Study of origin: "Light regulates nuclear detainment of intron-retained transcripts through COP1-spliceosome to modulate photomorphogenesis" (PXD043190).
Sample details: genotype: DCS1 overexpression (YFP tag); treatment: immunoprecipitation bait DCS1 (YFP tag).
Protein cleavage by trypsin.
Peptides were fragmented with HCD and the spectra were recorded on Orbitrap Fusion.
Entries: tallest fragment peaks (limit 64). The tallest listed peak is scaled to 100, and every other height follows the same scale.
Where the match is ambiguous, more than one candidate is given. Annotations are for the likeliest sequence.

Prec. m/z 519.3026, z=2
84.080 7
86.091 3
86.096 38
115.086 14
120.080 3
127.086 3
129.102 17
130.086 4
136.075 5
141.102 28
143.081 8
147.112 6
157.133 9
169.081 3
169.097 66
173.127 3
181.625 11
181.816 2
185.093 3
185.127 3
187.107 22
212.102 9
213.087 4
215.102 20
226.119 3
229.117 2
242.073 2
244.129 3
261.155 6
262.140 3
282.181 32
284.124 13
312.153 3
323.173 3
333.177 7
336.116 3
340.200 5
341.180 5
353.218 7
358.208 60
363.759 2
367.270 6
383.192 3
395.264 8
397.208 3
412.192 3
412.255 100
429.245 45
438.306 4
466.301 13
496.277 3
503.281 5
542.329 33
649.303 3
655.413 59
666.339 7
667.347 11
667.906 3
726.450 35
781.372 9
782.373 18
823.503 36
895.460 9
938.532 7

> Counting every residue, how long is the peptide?
It has 10 residues.

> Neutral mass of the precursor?
Applying (m/z − 1.00728) × 2 yields 1036.591 Da.

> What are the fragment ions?
- 147.112: y1 +K
- 261.155: y2 +N
- 358.208: y3 +P
- 429.245: y4 +A
- 542.329: y5 +I
- 655.413: y6 +L
- 726.450: y7 +A
- 823.503: y8 +P
- 412.255: y8 2+
- 938.532: y9 +D
- 215.102: b2 +VD
- 312.153: b3 +P
- 383.192: b4 +A
- 496.277: b5 +L
- 129.102: y1-H2O
- 130.086: y1-NH3
- 244.129: y2-NH3
- 340.200: y3-H2O
- 341.180: y3-NH3
- 187.107: a2
- 141.102: internal-PA-CO
- 157.133: internal-AL-CO
- 169.097: internal-PA
- 185.093: internal-DP-CO
- 185.127: internal-AL
- 212.102: internal-PN
- 213.087: internal-DP
- 282.181: internal-PAL
- 284.124: internal-DPA
- 395.264: internal-PALI
- 397.208: internal-DPAL
- 466.301: internal-PALIA
- 84.080: imm K-NH3
- 86.096: imm L/I

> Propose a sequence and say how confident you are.
  VDPALIAPNK (prob. 99%)

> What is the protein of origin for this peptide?
Protein Ycf2 (ycf2-A, P56786), residues 1798 to 1807 (not unique: other genes encoding it, 1).

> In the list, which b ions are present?
b2, b3, b4 and b5.